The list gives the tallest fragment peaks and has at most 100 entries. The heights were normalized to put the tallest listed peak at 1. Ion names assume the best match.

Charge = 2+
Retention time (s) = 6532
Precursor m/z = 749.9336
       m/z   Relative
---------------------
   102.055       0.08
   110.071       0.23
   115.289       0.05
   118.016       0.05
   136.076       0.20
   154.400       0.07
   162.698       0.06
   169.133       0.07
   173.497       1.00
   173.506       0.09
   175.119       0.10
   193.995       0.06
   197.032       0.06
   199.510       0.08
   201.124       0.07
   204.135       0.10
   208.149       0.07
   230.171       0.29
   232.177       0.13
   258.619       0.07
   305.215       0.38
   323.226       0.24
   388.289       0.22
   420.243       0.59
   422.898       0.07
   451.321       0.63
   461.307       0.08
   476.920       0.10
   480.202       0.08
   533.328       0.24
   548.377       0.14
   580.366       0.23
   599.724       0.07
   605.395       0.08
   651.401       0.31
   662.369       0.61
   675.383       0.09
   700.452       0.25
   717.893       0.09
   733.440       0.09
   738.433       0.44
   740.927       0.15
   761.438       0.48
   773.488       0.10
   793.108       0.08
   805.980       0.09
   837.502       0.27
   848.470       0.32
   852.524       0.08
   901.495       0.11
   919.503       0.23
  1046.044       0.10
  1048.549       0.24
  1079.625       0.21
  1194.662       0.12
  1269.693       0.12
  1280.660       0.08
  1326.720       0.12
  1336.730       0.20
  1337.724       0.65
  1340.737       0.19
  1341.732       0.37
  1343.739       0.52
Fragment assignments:
- imm(E), 102.055
- whole tag, 305.215
- b1, 420.243
- y1, 451.321
- b2, 533.328
- y2, 580.366
- y3, 651.401
- b3, 662.369
- a4, 733.440
- y4, 738.433
- parent-H2O 2+, 740.927
- b4, 761.438
- y5, 837.502
- b5, 848.470
- b6-H2O, 901.495
- b6, 919.503
- b7, 1048.549
- y7, 1079.625
Top candidate: [+304.2071]-DLEVSAEK[+304.2071]
Match probability: 99%
Formula: C53[13C]14H113N11[15N]4O22
Monoisotopic mass: 1497.8536 Da
Precursor error: -0.6 ppm
Matched intensity: 44%
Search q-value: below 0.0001
Protein match: BAG family molecular chaperone regulator 1 (Bag1, Q60739)
Residues: 245-252
Protein's organism: Mus musculus

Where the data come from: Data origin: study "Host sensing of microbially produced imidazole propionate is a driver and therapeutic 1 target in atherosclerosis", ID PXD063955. Sampled organism(s): Mus musculus. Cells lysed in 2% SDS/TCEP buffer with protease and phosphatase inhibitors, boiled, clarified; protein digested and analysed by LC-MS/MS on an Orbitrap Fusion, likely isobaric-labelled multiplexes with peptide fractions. Proteolysis: trypsin. Instrument used: Orbitrap Fusion. Fragmentation used: HCD.